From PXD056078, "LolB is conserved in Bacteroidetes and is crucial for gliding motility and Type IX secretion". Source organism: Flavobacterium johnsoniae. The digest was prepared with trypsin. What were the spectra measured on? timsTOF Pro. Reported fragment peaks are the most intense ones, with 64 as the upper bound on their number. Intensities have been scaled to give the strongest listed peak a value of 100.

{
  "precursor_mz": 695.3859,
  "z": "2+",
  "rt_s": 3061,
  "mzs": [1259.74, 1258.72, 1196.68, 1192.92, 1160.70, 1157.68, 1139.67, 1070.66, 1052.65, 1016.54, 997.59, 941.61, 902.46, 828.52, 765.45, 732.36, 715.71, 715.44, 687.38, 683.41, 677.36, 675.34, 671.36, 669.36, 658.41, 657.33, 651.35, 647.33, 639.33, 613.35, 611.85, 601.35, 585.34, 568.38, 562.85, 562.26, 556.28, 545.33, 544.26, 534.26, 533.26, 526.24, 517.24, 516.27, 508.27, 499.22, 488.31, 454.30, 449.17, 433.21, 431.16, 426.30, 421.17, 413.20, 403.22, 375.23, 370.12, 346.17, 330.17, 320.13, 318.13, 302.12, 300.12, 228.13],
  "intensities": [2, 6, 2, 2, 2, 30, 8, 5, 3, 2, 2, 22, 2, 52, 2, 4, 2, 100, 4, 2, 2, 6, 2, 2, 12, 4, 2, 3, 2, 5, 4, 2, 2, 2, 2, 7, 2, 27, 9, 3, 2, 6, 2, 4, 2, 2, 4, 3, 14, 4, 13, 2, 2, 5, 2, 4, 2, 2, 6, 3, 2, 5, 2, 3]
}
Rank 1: MTSELLGLGLLDK (99%)
Modifications: none
Calculated monoisotopic mass: 1388.7585 Da
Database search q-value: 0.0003
Termini: one end was not made by the enzyme
Order not shown by the fragments: L11-K13
Identified fragments: {"TSE-H2O internal": 300.12, "b3-H2O": 302.12, "TSE internal": 318.13, "b3": 320.13, "SEL internal": 330.17, "y3": 375.23, "a4": 421.17, "b4-H2O": 431.16, "b4": 449.17, "y4": 488.31, "a5": 534.26, "y5": 545.33, "b5": 562.26, "b6-H2O": 657.33, "y6": 658.41, "b6": 675.34, "y7": 715.44, "b7": 732.36, "y8": 828.52, "b9": 902.46, "y9": 941.61, "y10-H2O": 1052.65, "y10": 1070.66, "y11-H2O": 1139.67, "y11": 1157.68, "y12": 1258.72}